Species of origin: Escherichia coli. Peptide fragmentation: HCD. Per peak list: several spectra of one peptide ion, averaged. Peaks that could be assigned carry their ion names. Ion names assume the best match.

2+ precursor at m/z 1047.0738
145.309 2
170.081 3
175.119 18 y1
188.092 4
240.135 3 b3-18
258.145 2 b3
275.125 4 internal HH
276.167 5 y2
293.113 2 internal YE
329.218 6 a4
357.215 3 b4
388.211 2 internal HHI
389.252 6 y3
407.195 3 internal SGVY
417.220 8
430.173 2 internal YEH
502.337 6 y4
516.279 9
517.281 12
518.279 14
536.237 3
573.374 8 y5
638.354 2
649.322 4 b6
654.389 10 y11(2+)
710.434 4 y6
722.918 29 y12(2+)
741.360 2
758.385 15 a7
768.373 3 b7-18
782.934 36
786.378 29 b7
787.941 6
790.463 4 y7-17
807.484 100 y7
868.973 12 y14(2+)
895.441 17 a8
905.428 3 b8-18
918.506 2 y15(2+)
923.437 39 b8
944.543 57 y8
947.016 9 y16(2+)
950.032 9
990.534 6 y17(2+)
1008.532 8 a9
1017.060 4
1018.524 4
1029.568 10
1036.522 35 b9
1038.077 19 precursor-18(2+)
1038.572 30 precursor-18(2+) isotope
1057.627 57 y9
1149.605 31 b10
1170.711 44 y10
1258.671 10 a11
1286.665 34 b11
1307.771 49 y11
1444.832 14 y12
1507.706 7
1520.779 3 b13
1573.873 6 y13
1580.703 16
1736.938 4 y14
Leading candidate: LSGVYEHHILHPHALLTR (secure)
Modifications: none; Theoretical neutral mass: 2092.1330 Da; Protein: Homoserine O-succinyltransferase (metAS, P07623); Location: 164-181; Stretches of unproven order: none